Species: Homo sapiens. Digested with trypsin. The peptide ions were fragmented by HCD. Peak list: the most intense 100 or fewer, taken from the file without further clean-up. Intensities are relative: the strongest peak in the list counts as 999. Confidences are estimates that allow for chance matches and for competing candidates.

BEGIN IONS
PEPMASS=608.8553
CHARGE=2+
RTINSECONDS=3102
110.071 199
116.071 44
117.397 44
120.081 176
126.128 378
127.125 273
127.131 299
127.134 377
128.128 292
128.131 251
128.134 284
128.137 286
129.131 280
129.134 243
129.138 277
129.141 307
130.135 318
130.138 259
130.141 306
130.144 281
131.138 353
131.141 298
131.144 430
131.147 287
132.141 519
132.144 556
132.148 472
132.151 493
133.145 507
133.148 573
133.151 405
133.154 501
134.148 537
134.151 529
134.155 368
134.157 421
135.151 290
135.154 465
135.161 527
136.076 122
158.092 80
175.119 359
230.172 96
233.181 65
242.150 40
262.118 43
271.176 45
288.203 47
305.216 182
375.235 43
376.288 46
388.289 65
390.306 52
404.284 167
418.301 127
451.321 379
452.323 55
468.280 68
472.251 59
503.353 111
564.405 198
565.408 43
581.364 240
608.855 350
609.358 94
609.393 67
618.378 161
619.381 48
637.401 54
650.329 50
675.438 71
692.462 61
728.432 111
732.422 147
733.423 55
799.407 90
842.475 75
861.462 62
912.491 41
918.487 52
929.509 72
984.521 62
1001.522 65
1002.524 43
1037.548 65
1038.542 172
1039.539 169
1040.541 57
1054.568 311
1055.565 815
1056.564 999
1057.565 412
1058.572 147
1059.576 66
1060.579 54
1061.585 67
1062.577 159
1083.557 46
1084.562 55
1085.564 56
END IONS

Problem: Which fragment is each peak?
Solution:
175.119 → y1 +R
288.203 → y2 +L
375.235 → y3 +S
799.407 → y6 +YFN
418.301 → b1 +[TMTpro]-L
581.364 → b2 +Y
728.432 → b3 +F
842.475 → b4 +N
929.509 → b5 +S
158.092 → y1-NH3
271.176 → y2-NH3
472.251 → y4-NH3
912.491 → b5-NH3
390.306 → a1
608.855 → prec(2+)
120.081 → F immonium
136.076 → Y immonium
305.216 → tag ion
126.128 → tag reporter
127.125 → tag reporter
127.131 → tag reporter
127.134 → tag reporter
128.128 → tag reporter
128.131 → tag reporter
128.134 → tag reporter
128.137 → tag reporter
129.131 → tag reporter
129.134 → tag reporter
129.138 → tag reporter
129.141 → tag reporter
130.135 → tag reporter
130.138 → tag reporter
130.141 → tag reporter
130.144 → tag reporter
131.138 → tag reporter
131.141 → tag reporter
131.144 → tag reporter
131.147 → tag reporter
132.141 → tag reporter
132.144 → tag reporter
132.148 → tag reporter
132.151 → tag reporter
133.145 → tag reporter
133.148 → tag reporter
133.151 → tag reporter
133.154 → tag reporter
134.148 → tag reporter
134.151 → tag reporter
134.155 → tag reporter
134.157 → tag reporter
135.151 → tag reporter
135.154 → tag reporter
135.161 → tag reporter
609.358 → prec(2+) M+1

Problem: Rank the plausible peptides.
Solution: [TMTpro]-LYFNSLR
Posterior probability: 99%

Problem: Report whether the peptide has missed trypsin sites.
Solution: It has none.

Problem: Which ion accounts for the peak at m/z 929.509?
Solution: The ion b5 gives the peak at m/z 929.509; it corresponds to the first 5 residues (LYFNS), charge 1+.

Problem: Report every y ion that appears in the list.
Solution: y1, y2, y3 and y6.